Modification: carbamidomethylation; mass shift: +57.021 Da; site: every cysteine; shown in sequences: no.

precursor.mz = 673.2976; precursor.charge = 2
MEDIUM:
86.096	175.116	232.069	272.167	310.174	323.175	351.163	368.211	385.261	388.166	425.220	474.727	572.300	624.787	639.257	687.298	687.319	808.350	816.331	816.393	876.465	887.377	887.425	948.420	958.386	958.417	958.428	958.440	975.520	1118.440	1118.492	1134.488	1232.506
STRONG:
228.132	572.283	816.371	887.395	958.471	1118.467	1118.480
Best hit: LNCAAEDFYSR
Match probability: 0.99
Mass error: +2.8 ppm; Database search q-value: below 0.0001; Source protein: Protein zwilch homolog (ZWILCH, Q9H900); Position in protein: 5-15; Species: Homo sapiens; Neutral mass: 1344.581 Da
Peak assignments: L/I immonium (86.096), y1 (175.116), b2 (228.132), b3 (388.166), y3 (425.220), y4 (572.283), y5 (687.319), y7 (887.395), y8 (958.428), y9 (1118.467), y10 (1232.506)

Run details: Source organism: Homo sapiens. The sample: strain: 414C2 induced pluripotent stem cell line; material: cells. The proteins underwent trypsin digestion. Instrument for these spectra: TripleTOF 5600.